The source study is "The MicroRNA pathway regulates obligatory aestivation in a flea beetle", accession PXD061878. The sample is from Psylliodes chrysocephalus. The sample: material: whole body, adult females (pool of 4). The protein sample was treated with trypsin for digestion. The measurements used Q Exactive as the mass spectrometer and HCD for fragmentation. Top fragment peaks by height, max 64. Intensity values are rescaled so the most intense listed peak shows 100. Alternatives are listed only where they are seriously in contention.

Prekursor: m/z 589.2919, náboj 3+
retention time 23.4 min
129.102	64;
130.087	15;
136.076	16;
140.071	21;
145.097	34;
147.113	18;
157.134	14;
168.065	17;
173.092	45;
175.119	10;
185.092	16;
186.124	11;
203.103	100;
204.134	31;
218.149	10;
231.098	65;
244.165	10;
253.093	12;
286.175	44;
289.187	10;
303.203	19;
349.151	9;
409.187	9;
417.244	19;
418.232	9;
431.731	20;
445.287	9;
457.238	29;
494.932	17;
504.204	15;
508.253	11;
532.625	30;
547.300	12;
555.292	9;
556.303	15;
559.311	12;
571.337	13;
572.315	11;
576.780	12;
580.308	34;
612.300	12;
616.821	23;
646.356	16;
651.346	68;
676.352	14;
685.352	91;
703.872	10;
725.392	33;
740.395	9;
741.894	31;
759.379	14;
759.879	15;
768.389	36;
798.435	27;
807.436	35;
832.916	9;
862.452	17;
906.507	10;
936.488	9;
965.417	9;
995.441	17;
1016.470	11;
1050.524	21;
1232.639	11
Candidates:
#1 TEEDLKNEGVAYNVGK (prob. 99%)
Formula: C75H120N20O29; Calculated mass: 1764.8530 Da; Error: +0.5 ppm; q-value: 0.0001; Protein: Dihydrolipoyl dehydrogenase (PSYICH_LOCUS2886, A0A9P0G820); Precursor neutral mass: 1764.854 Da; Order not shown by the fragments: L5-K6, G9-V10
Peak annotations: y1-18 = 129.102; y1-17 = 130.087; imm(Y) = 136.076; y1 = 147.113; y2-18 = 186.124; a2 = 203.103; y2 = 204.134; b2 = 231.098; y3-17 = 286.175; y3 = 303.203; int AYN = 349.151; y4 = 417.244; y5 = 580.308; y12^2+ = 646.356; y6 = 651.346; y13^2+ = 703.872; y14-18^2+ = 759.379; y14-17^2+ = 759.879; y14^2+ = 768.389; y8 = 807.436; y15^2+ = 832.916; y9 = 936.488; y10 = 1050.524
Probably mixed in: TALIHDGVVHGLHEAAK, 3+, precursor 589.99. Ions: b2 = 173.092; y2 = 218.149; y3 = 289.187; y4 = 418.232; y5 = 555.292; y7 = 725.392; y8 = 862.452; b9 = 906.507; y12 = 1232.639